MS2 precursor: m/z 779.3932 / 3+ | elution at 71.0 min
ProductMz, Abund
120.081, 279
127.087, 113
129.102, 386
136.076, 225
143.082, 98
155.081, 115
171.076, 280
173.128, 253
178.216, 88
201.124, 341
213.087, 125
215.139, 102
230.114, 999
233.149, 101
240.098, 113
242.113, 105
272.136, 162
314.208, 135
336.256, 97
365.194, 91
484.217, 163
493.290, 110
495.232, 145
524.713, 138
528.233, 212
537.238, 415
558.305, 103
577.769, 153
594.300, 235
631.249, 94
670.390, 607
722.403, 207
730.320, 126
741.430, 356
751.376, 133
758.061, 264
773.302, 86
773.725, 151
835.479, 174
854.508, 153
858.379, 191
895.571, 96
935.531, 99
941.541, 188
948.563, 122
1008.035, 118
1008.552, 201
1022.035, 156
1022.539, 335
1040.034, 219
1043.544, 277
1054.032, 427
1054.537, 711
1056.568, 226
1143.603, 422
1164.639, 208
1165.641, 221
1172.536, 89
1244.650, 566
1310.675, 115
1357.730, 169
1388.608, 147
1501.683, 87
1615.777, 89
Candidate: RDPDM[+15.9949]VQNTVSELIKVAGHPN - 99%
Elemental formula: C98H162N30O34S
Calculated mass: 2335.1590 Da
Backbone bonds with an ion: 12 of 20
Protein: 2,4-dienoyl-CoA reductase [(3E)-enoyl-CoA-producing], mitochondrial (DECR1, Q16698)
Peak labels:
mz,ion
230.114,y2 +PN
495.232,y5 +AGH
594.300,y6 +V
835.479,y8 +IK
948.563,y9 +L
1164.639,y11 +SE
272.136,b2 +RD
484.217,b4 +PD
631.249,b5 +M[+15.9949]
730.320,b6 +V
858.379,b7 +Q
537.238,b9²⁺ +NT
1172.536,b10 +V
1388.608,b12 +SE
1501.683,b13 +L
1054.032,b19²⁺
213.087,y2-NH3
528.233,b9-H2O²⁺
577.769,b10-H2O²⁺
758.061,precursor-CH4SO³⁺
773.725,precursor-NH3³⁺
365.194,internal VAGH
1054.537,b19²⁺ isotope
1165.641,y11 isotope

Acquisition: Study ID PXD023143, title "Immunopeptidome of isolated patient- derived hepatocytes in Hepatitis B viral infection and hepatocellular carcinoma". The specimen is from Homo sapiens. Take into account that no protease digestion was applied to these peptides. Which instrument and fragmentation? Orbitrap Fusion Lumos and HCD.